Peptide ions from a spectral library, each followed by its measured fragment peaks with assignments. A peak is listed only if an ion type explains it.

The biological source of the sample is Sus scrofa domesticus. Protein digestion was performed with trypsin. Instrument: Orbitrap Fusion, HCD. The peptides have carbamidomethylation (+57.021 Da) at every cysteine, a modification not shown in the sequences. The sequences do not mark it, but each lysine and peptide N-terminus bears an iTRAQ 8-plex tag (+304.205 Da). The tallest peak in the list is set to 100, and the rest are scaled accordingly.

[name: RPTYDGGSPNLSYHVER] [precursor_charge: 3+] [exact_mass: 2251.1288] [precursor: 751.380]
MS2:
{110.071, 80.89} (immonium H)
{136.076, 31.19} (immonium Y)
{175.119, 71.98} (y1+)
{270.650, 12.83} (y4++)
{304.161, 12.40} (y2+)
{388.165, 13.21} (internal SYH)
{403.232, 20.33} (y3+)
{461.309, 20.08} (b1+)
{469.253, 100.00} (b5++)
{487.232, 12.78} (internal SYHV)
{497.770, 15.06} (b6++)
{526.275, 40.66} (b7++)
{540.295, 20.71} (y4+)
{560.790, 21.74} (b8-H2O++)
{569.793, 41.88} (b8++)
{642.378, 12.22} (b3-NH3+)
{675.342, 41.55} (b10++)
{703.352, 30.60} (y5+)
{766.406, 11.55} (b12-H2O++)
{766.903, 17.52} (b12-H2O++ 13C)
{790.381, 80.10} (y6+)
{903.477, 29.49} (y7+)
{937.509, 26.95} (b5+)
{1017.516, 31.96} (y8+)
{1051.553, 19.33} (b7+)
{1110.579, 42.52} (a8+)
{1114.563, 32.00} (y9+)
{1120.585, 19.85} (b8-H2O+)
{1121.565, 21.35} (b8-NH3+)
{1138.579, 19.49} (b8+)
{1315.651, 24.23} (y12+)
{1316.649, 26.04} (y12+ 13C)
Match probability: 0.99

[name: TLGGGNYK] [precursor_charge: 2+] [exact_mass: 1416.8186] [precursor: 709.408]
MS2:
{136.076, 31.10} (immonium Y)
{378.259, 11.66} (a1+)
{406.255, 72.04} (b1+)
{451.313, 100.00} (y1+)
{491.347, 16.97} (a2+)
{501.330, 14.61} (b2-H2O+)
{519.342, 31.49} (b2+)
{576.365, 23.63} (b3+)
{614.379, 18.73} (y2+)
{633.383, 14.27} (b4+)
{690.401, 19.12} (b5+)
{700.906, 12.68} (parent-NH3++)
{786.445, 10.72} (b6-H2O+)
{804.447, 44.12} (b6+)
{842.463, 13.20} (y5+)
{899.483, 43.06} (y6+)
{939.517, 16.44} (a7+)
{967.507, 20.44} (b7+)
{1012.564, 23.39} (y7+)
Match probability: 0.99

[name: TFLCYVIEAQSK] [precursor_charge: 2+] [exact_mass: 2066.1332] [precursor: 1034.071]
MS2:
{133.043, 6.11} (immonium C(cam))
{136.076, 18.07} (immonium Y)
{200.103, 5.96} (internal AQ)
{243.134, 8.07} (internal IE)
{274.122, 5.08} (internal LC)
{296.108, 7.86} (internal CY-CO)
{324.102, 10.89} (internal CY)
{406.256, 73.92} (b1+)
{421.188, 7.72} (internal FLC)
{423.169, 17.83} (internal CYV)
{437.185, 6.30} (internal LCY)
{451.314, 61.36} (y1+)
{525.331, 34.99} (a2+)
{535.315, 34.60} (b2-H2O+)
{536.251, 5.62} (internal LCYV)
{538.346, 63.00} (y2+)
{553.325, 87.82} (b2+)
{638.415, 29.31} (a3+)
{648.396, 14.57} (b3-H2O+)
{649.386, 14.72} (y3-NH3+)
{666.408, 100.00} (b3+)
{737.443, 50.65} (y4+)
{798.445, 22.84} (a4+)
{808.434, 5.69} (b4-H2O+)
{826.440, 81.11} (b4+)
{848.476, 7.69} (y5-H2O+)
{866.486, 36.00} (y5+)
{961.510, 30.48} (a5+)
{971.499, 6.09} (b5-H2O+)
{979.571, 34.98} (y6+)
{989.502, 88.64} (b5+)
{1025.070, 5.51} (parent-H2O++)
{1025.558, 6.46} (parent-NH3++)
{1060.578, 18.21} (a6+)
{1070.559, 7.12} (b6-H2O+)
{1078.638, 17.46} (y7+)
{1088.571, 91.24} (b6+)
{1201.654, 32.65} (b7+)
{1241.703, 10.22} (y8+)
{1330.691, 23.68} (b8+)
{1401.737, 22.45} (b9+)
{1514.814, 5.71} (y10+)
{1529.789, 5.73} (b10+)
Match probability: 0.99